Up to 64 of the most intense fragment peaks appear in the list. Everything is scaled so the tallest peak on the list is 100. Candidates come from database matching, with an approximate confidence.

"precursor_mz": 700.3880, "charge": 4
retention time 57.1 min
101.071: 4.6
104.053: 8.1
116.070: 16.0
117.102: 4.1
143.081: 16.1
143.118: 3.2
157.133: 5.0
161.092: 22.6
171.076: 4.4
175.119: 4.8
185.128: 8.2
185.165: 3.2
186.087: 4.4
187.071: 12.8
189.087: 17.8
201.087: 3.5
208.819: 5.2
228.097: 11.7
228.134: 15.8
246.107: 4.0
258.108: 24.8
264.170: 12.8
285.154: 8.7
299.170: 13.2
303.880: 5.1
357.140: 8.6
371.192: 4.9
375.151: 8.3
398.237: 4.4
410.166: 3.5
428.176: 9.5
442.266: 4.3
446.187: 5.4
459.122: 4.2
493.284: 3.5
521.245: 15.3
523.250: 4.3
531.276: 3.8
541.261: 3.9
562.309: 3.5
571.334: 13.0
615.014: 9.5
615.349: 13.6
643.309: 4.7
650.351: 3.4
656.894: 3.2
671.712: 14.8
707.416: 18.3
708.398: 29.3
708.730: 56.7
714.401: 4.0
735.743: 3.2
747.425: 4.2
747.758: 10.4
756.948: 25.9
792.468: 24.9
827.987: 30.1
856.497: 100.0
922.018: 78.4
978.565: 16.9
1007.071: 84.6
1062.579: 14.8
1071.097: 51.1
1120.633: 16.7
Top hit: STGEALVQGLMGAAVTLKNLTGLNQRR
Match probability: 99%
Alternatives: none in contention
Intensity explained: 80% | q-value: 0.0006 | Source protein: Ubiquinone biosynthesis protein COQ9, mitochondrial (COQ9, O75208) | Location: 292-318 | Species: Homo sapiens | Precursor neutral mass: 2797.523 Da | Residues the ladder does not order: S1-T2, L17-R26
Matched peaks: y1 = 175.12; y11^2 = 656.89; y12^2 = 707.42; y13^2 = 756.95; y14^2 = 792.47; y15^2 = 827.99; y16^2 = 856.50; y16^3 = 571.33; y17^2 = 922.02; y17^3 = 615.01; y18^2 = 978.57; y19^2 = 1007.07; y19^3 = 671.71; y20^2 = 1071.10; y20^3 = 714.40; y21^2 = 1120.63; y21^3 = 747.43; b2 = 189.09; b3 = 246.11; b4 = 375.15; b5 = 446.19; y20-NH3^2 = 1062.58; b2-H2O = 171.08; b3-H2O = 228.10; b4-H2O = 357.14; b5-H2O = 428.18; b6-H2O = 541.26; a2 = 161.09; int(AA) = 143.08; int(AL-CO) = 157.13; int(AL) = 185.13; int(QG) = 186.09; int(GE) = 187.07; int(EA) = 201.09; int(VQ) = 228.13; int(GEA) = 258.11; int(VQG) = 285.15; int(QGL) = 299.17; int(GEAL) = 371.19; int(LVQG) = 398.24; immonium Q = 101.07; immonium M = 104.05; y17^3 M+1 = 615.35; y21^3 M+1 = 747.76

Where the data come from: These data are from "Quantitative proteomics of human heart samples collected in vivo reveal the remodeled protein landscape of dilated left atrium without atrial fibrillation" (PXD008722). Sample source (organism): Homo sapiens. Conditions of this sample: material: right atrium biopsy; clinical group: mitral valve regurgitation; fraction: 8. Peptides were generated by digestion with trypsin. Fragmentation by HCD; spectra measured on Q Exactive.